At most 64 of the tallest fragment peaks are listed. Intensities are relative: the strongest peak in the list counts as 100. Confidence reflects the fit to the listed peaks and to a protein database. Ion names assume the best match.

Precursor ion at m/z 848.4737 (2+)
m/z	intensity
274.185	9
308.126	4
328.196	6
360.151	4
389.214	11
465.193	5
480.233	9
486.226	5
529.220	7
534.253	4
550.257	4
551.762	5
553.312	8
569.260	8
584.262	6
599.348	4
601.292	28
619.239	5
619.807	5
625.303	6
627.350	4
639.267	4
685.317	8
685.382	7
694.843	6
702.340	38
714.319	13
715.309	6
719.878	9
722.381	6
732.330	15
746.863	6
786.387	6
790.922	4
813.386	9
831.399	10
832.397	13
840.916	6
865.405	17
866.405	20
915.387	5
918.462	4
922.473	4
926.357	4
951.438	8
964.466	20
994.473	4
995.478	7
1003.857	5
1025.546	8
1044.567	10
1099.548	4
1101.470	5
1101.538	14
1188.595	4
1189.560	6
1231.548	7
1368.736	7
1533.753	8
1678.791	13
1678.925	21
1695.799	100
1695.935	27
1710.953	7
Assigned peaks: 1044.567 [y10]; 1368.736 [y13 +PQV]; 328.196 [b3 +QKA]; 553.312 [b5 +PQ]; 627.350 [y12-H2O++]; 722.381 [b7-NH3]; 1695.935 [parent]
First choice: QKAPQVSTPTLVEAAR (prob. 0.45)
Measured neutral mass: 1694.933 Da

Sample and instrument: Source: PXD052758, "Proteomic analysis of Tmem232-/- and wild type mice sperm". This one is from Mus musculus. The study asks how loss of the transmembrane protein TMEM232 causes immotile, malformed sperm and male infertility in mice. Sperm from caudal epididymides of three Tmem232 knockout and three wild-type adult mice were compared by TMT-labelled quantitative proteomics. Proteins were proteolysed with trypsin. Acquired on timsTOF Pro. These are deconvoluted peaks, so an ion of higher charge, the precursor included, can appear at its 1+ m/z.